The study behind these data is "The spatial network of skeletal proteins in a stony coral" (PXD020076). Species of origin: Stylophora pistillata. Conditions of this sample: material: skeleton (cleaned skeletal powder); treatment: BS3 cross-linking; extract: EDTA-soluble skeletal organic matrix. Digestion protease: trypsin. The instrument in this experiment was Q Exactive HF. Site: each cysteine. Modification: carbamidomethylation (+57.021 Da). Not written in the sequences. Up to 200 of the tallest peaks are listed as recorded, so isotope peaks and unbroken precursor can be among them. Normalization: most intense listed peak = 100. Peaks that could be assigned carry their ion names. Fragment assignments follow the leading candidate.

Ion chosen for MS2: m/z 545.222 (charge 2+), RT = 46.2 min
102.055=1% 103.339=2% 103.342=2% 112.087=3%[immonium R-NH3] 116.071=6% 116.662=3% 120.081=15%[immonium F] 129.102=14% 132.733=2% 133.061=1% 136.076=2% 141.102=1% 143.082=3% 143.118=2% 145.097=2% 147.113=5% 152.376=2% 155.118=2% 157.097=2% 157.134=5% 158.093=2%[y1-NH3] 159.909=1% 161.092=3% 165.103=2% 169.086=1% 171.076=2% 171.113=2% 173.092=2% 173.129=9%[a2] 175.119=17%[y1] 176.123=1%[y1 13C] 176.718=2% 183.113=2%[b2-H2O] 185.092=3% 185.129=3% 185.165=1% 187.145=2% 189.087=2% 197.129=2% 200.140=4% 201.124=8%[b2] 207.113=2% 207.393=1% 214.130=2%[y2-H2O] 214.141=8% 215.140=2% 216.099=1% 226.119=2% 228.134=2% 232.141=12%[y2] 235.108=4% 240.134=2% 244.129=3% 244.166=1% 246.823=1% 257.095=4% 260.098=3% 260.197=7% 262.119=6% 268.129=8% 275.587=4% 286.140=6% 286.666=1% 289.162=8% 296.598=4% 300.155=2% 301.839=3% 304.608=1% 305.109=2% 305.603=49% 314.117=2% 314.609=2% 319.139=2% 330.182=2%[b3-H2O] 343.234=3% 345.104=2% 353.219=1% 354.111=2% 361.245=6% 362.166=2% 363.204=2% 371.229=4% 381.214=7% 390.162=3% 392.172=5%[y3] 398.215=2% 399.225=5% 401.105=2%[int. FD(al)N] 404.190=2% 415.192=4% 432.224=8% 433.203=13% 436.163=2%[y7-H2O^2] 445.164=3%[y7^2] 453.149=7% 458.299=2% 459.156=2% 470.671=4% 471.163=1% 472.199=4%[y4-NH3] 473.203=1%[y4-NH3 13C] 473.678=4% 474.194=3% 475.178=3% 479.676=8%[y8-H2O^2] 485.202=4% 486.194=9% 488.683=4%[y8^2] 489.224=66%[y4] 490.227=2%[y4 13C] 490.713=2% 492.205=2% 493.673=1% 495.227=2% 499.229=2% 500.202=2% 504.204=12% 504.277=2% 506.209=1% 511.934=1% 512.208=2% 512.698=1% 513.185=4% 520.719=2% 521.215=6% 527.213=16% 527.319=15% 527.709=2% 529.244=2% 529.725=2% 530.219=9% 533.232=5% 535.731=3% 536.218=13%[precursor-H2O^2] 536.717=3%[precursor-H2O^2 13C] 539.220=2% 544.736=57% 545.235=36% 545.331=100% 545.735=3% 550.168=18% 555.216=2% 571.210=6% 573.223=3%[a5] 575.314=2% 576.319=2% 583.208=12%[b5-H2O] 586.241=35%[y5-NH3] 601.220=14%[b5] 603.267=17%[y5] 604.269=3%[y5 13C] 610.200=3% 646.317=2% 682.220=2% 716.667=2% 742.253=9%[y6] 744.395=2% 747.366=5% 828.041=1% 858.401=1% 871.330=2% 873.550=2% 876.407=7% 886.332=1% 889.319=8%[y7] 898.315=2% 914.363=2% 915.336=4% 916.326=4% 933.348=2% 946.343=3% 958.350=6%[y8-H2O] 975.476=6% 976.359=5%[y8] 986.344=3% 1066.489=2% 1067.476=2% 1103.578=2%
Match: ISFDNPCGR, carrying an aluminium ion in place of three protons (+23.958 Da) at an undetermined site
Reliability: 90%
Neutral mass: 1088.429 Da